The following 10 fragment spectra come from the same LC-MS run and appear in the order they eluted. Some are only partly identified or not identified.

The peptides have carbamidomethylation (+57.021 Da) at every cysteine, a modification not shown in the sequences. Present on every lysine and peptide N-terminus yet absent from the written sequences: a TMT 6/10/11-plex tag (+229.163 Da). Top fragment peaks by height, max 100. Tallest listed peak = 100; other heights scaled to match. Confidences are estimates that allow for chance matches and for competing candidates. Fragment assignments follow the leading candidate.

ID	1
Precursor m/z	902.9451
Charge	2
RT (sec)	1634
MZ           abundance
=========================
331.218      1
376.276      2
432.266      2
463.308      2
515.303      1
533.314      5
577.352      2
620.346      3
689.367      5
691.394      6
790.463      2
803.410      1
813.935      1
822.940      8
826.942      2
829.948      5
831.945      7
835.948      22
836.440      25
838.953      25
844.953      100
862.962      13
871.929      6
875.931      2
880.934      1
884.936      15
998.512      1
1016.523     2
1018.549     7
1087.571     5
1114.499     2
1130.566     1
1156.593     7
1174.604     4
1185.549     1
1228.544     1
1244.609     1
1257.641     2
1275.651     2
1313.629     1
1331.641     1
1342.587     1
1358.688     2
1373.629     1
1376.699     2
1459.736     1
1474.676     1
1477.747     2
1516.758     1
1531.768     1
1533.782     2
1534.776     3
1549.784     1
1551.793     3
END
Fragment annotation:
ion	m/z
y1+	376.276
y2+	463.308
y3+	577.352
y4+	691.394
y5+	790.463
y7+	1018.549
y8+	1185.549
y10+	1373.629
y11+	1474.676
b1+	331.218
b2+	432.266
b3+	533.314
b4+	620.346
b8+	1114.499
b9+	1228.544
b10+	1342.587
y8-H3PO4+	1087.571
y9-H3PO4+	1174.604
y10-H3PO4+	1275.651
y11-H3PO4+	1376.699
b3-H2O+	515.303
b5-H3PO4+	689.367
b6-H3PO4+	803.410
b8-H3PO4+	1016.523
b9-H3PO4+	1130.566
b10-H3PO4+	1244.609
b11-H3PO4+	1331.641
Shortlist: {"TTTSS(+79.97)NNVNNSK": "99%"}

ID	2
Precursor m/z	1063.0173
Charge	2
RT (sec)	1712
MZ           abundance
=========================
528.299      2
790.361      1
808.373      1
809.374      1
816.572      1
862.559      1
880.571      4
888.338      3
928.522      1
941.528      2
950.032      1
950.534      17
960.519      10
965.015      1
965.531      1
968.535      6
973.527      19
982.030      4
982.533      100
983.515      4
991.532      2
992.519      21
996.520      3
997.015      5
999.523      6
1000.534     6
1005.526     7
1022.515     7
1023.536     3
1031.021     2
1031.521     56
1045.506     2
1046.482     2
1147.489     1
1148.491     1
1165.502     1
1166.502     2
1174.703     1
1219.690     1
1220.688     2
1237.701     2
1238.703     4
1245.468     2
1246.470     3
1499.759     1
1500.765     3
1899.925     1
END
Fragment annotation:
ion	m/z
y3+	880.571
y6+	1237.701
y8+	1499.759
b5+	888.338
b8+	1245.468
y3-CH4SO+	816.572
y3-H2O+	862.559
y6-H2O+	1219.690
b3-H3PO4+	528.299
b5-H3PO4+	790.361
b8-H3PO4+	1147.489
p-CH4SO++	1031.021
b8-H3PO4+ isotope	1148.491
b8+ isotope	1246.470
Shortlist: {"NT(+79.97)TM(+15.99)DQNDM(+15.99)KK": "45%", "NTT(+79.97)M(+15.99)DQNDM(+15.99)KK": "45%"}
The site of the modification is ambiguous.

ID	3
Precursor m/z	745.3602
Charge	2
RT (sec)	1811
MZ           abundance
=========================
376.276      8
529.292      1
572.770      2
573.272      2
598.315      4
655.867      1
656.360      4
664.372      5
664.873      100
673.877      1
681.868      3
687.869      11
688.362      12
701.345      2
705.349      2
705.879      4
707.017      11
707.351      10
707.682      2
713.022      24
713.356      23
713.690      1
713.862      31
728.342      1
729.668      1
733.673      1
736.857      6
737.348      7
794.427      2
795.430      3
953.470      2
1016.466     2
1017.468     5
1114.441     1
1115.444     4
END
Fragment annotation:
ion	m/z
y1+	376.276
y5+	794.427
b3+	529.292
b8+	1114.441
b4-H3PO4+	598.315
b8-H3PO4+	1016.466
p-CH4SO++	713.356
p-NH3++	736.857
p-CH4SO++ isotope	713.862
Shortlist: {"NNAS(+79.97)GM(+15.99)VDK": "90%"}

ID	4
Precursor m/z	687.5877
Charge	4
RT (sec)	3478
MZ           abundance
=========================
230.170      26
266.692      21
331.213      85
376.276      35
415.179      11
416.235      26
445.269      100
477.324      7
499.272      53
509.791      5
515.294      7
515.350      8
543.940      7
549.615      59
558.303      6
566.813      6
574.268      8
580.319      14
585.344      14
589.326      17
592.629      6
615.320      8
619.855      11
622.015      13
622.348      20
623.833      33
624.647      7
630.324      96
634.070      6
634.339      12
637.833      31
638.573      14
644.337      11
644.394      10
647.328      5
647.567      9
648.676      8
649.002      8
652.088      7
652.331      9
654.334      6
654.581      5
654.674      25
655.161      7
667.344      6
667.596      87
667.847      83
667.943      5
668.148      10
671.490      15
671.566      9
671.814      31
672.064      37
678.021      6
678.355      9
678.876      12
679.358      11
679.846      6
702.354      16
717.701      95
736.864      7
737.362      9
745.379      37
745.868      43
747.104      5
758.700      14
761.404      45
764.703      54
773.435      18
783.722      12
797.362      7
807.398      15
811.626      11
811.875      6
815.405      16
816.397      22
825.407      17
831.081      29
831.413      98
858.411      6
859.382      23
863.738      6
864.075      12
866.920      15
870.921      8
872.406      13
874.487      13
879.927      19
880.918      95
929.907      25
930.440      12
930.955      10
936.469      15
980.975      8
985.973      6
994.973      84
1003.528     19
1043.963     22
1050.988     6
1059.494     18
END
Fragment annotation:
ion	m/z
y1+	376.276
y2++	266.692
y3++	331.213
y5++	445.269
y6++	509.791
y7++	566.813
y8++	623.833
y10++	745.868
y11+++	549.615
y12+++	592.629
y13+++	630.324
y15+++	717.701
b2+	416.235
b5+	859.382
b13++	929.907
b15++	1043.963
y2-NH3+	515.350
y3-NH3+	644.394
y4-NH3+	773.435
y7-NH3++	558.303
y8-NH3++	615.320
y9-NH3++	679.846
y10-H2O++	736.864
y10-NH3++	737.362
y11-NH3++	815.405
y12-NH3++	879.927
y13-NH3++	936.469
b3-H3PO4+	499.272
b5-H3PO4+	761.404
b6-H3PO4+	874.487
b7-H3PO4+	1003.528
b8-H3PO4++	580.319
b9-H3PO4++	637.833
b10-H3PO4++	702.354
b13-H3PO4++	880.918
b15-H3PO4++	994.973
b16-H3PO4++	1059.494
tag ion	230.170
Shortlist: {"ADT(+79.97)YVLERDENNEVEERK": "99%"}

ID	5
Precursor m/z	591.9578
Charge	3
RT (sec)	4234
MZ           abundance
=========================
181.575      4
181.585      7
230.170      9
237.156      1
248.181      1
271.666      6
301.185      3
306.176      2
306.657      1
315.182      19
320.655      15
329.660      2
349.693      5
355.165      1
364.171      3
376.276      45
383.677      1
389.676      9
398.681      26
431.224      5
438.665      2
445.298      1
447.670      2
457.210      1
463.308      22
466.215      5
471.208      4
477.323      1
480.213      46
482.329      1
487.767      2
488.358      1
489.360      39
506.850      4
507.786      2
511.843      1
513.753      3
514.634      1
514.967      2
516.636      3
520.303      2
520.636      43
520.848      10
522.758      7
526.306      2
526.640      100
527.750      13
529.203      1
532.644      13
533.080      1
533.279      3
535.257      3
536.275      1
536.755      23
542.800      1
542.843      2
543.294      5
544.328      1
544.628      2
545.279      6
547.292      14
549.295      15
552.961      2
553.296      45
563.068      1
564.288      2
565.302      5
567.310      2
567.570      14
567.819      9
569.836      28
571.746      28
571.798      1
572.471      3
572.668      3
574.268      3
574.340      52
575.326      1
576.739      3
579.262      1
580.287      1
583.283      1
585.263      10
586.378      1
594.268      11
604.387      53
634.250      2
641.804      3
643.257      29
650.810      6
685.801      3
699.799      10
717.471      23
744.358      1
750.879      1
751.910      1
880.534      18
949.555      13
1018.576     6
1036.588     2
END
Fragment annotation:
ion	m/z
y1+	376.276
y2+	489.360
y3+	604.387
y4+	717.471
y5+	880.534
b3++	320.655
b4++	364.171
b5++	447.670
b6++	529.203
b8++	643.257
b9++	699.799
y3-H2O+	586.378
y6-H3PO4+	949.555
y7-H3PO4+	1036.588
b2-H2O+	535.257
b3-H3PO4++	271.666
b4-H3PO4++	315.182
b4-H2O++	355.165
b5-H3PO4++	398.681
b5-H2O++	438.665
b6-H3PO4++	480.213
b7-H3PO4++	536.755
b7-H2O++	576.739
b8-H3PO4++	594.268
b8-H2O++	634.250
b9-H3PO4++	650.810
tag ion	230.170
Shortlist: {"S(+79.97)RSSS(+79.97)YIDIK": "60%", "SRS(+79.97)SS(+79.97)YIDIK": "35%"}
The site of the modification is ambiguous.

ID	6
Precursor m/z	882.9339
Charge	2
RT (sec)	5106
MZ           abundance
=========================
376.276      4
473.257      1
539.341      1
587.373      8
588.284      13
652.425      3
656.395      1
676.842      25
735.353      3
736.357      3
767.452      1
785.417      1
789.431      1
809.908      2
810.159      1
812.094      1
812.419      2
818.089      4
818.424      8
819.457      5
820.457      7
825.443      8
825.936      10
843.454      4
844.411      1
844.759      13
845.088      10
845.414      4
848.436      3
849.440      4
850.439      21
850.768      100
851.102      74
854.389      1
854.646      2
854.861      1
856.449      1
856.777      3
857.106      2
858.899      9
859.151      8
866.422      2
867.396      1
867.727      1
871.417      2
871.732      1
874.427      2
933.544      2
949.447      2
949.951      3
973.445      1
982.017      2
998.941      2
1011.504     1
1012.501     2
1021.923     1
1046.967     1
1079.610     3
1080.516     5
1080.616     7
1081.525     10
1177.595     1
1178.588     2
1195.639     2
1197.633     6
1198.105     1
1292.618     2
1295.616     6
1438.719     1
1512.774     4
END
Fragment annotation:
ion	m/z
y1+	376.276
y3+	587.373
y7+	1177.595
y8+	1292.618
b2+	473.257
b3+	588.284
b4+	735.353
b5+	848.436
b6+	1011.504
y4-H3PO4+	656.395
y4-H2O+	736.357
y5-H3PO4+	819.457
y6-H2O+	1012.501
y7-H3PO4+	1079.610
b7-H3PO4+	1080.516
p-NH3++	874.427
Shortlist: {"NEDFIYS(+79.97)PNK": "90%"}

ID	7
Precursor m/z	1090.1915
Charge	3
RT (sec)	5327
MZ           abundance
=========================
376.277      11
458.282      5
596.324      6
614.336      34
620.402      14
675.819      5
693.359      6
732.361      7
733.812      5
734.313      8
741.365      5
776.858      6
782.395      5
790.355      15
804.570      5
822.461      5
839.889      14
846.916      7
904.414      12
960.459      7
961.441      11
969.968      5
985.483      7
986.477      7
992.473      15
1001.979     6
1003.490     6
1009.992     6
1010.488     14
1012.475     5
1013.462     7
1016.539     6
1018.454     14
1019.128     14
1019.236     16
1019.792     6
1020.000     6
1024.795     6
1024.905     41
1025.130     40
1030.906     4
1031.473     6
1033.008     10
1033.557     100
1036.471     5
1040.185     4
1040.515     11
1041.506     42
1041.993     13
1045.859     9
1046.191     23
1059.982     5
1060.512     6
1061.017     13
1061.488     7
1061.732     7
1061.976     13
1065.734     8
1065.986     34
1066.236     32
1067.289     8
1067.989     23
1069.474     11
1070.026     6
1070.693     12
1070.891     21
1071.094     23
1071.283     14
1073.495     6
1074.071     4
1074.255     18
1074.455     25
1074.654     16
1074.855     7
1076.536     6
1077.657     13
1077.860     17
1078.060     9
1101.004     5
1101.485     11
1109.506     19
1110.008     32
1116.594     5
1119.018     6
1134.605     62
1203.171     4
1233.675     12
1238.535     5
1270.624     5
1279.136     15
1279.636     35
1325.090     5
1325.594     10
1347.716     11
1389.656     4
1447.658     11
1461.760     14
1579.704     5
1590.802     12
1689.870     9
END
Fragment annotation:
ion	m/z
y1+	376.277
y3+	620.402
y5+	822.461
y7+	1033.557
y8+	1134.605
y9+	1233.675
y10+	1347.716
y11+	1461.760
y12+	1590.802
y13+	1689.870
y20++	1279.136
b2+	458.282
b8+	1238.535
b10++	733.812
b11+	1579.704
b11++	790.355
b12++	839.889
b13++	904.414
b14++	961.441
b15++	1018.454
b16++	1067.989
b21++	1325.090
y7-NH3+	1016.539
y8-H2O+	1116.594
y20-NH3++	1270.624
b4-H3PO4+	614.336
b7-H3PO4+	1003.490
b11-H3PO4++	741.365
b17-H2O++	1109.506
b17-NH3++	1110.008
b10++ isotope	734.313
y20++ isotope	1279.636
b21++ isotope	1325.594
Shortlist: {"EVSS(+79.97)PYEHNNIVENNVTPNSDMLK": "80%", "EVS(+79.97)SPYEHNNIVENNVTPNSDMLK": "15%"}
The site of the modification is ambiguous.

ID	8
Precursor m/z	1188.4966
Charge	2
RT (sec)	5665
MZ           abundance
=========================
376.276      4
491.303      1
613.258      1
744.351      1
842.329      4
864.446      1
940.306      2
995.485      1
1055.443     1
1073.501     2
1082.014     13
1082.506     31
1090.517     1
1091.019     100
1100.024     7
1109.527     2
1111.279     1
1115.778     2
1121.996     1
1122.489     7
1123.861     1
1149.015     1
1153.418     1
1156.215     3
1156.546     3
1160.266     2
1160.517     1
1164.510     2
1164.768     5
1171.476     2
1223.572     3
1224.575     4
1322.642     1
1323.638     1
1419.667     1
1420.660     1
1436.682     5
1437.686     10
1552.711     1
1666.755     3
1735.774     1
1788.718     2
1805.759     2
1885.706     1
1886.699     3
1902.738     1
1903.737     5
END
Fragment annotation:
ion	m/z
y1+	376.276
y2+	491.303
y5+	864.446
y6+	995.485
y7+	1109.527
y8+	1223.572
y9+	1322.642
y10+	1436.682
b5+	940.306
b7+	1153.418
y10-NH3+	1419.667
b3-H3PO4+	613.258
b5-H3PO4+	842.329
b7-H3PO4+	1055.443
b14-H3PO4+	1902.738
y8+ isotope	1224.575
y9+ isotope	1323.638
y10-NH3+ isotope	1420.660
Shortlist: {"S(+79.97)FS(+79.97)NDNVNNMCNVDK": "90%"}

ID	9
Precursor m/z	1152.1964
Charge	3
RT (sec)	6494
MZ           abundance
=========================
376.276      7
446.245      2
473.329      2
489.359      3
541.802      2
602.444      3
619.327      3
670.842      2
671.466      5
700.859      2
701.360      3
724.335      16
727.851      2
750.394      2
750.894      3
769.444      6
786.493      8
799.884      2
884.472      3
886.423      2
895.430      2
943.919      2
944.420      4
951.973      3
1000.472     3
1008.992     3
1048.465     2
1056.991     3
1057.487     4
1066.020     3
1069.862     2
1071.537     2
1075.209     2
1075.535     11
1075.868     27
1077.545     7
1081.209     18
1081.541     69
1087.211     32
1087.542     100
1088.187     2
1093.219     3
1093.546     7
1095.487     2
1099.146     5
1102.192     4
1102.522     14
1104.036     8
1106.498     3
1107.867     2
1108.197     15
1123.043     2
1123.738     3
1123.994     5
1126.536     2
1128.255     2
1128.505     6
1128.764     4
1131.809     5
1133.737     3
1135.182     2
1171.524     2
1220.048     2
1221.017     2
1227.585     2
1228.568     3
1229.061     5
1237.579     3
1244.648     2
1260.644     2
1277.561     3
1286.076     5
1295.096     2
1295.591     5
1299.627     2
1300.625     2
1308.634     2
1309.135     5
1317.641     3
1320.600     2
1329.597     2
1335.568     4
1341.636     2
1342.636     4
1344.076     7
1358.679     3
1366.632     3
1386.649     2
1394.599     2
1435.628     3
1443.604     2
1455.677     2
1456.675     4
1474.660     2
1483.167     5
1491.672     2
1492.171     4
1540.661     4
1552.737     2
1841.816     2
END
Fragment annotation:
ion	m/z
y1+	376.276
y2+	489.359
y3+	602.444
y4+	769.444
y5+	884.472
y8+	1227.585
y9+	1341.636
y10+	1455.677
b2+	446.245
b4+	724.335
b11++	943.919
b12++	1000.472
b13++	1057.487
b15++	1171.524
b16++	1228.568
b17++	1286.076
y4-H3PO4+	671.466
y5-H3PO4+	786.493
b7-H3PO4++	619.327
b8-H3PO4++	700.859
b9-H3PO4++	750.394
b13-H2O++	1048.465
b16-NH3++	1220.048
b17-NH3++	1277.561
b8-H3PO4++ isotope	701.360
b9-H3PO4++ isotope	750.894
b11++ isotope	944.420
b16++ isotope	1229.061
y9+ isotope	1342.636
Shortlist: {"SEYDKSS(+79.97)YVCELNNNNDDS(+79.97)LLK": "50%", "SEYDKS(+79.97)SYVCELNNNNDDS(+79.97)LLK": "45%"}
The site of the modification is ambiguous.

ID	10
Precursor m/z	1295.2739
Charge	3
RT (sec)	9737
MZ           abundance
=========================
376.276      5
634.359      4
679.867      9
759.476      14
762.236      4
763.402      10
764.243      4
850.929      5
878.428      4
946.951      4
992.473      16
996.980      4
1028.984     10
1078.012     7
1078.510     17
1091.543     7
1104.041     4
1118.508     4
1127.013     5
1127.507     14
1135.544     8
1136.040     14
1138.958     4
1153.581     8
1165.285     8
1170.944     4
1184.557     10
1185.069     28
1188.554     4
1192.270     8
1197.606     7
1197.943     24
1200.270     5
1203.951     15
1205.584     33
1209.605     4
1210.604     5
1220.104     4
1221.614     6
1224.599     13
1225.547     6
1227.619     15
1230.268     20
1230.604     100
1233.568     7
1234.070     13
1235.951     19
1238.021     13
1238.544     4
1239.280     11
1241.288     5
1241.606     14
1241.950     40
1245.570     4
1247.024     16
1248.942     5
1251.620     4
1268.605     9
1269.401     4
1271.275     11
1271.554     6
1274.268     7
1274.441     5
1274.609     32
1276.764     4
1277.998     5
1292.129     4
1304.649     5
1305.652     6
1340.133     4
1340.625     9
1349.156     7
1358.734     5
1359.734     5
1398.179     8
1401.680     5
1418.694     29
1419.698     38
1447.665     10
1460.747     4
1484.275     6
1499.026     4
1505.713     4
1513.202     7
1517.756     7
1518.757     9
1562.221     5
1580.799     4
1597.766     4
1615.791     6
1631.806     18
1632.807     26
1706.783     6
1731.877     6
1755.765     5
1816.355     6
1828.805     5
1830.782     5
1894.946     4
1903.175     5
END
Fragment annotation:
ion	m/z
y1+	376.276
y3+	634.359
y4+	763.402
y5+	878.428
y6+	992.473
y7+	1091.543
y8+	1205.584
y9+	1304.649
y10+	1418.694
y11+	1517.756
y12+	1631.806
b3+	759.476
b15++	1127.013
b17++	1233.568
y8-NH3+	1188.554
y10-NH3+	1401.680
b9-H3PO4+	1358.734
b9-H3PO4++	679.867
b13-H3PO4++	946.951
b15-H3PO4++	1078.012
b17++ isotope	1234.070
y9+ isotope	1305.652
b9-H3PO4+ isotope	1359.734
y10+ isotope	1419.698
y11+ isotope	1518.757
y12+ isotope	1632.807
Shortlist: {"KGDNTSLS(+79.97)DM(+15.99)EEEYVNVNVNVNDEEEK": "40%", "KGDNTS(+79.97)LSDM(+15.99)EEEYVNVNVNVNDEEEK": "40%", "KGDNT(+79.97)SLSDM(+15.99)EEEYVNVNVNVNDEEEK": "15%"}
The site of the modification is ambiguous.

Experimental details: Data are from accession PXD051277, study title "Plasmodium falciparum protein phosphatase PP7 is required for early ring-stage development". The sample derives from Plasmodium falciparum 3D7. Conditions of this sample: strain: 3D7 DiCre PP7-HA:loxP; material: schizonts (saponin-lysed parasite pellet); medium: RPMI 1640 with Albumax II in human erythrocytes; extract: SMOAC phosphopeptide enrichment, basic reversed-phase fractionation; tmt channels: vehicle (DMSO) vs rapamycin-induced PP7 disruption, 5 each; fraction: fraction 4. Protease used: trypsin. Mass spectrometer Orbitrap Eclipse, fragmentation CID.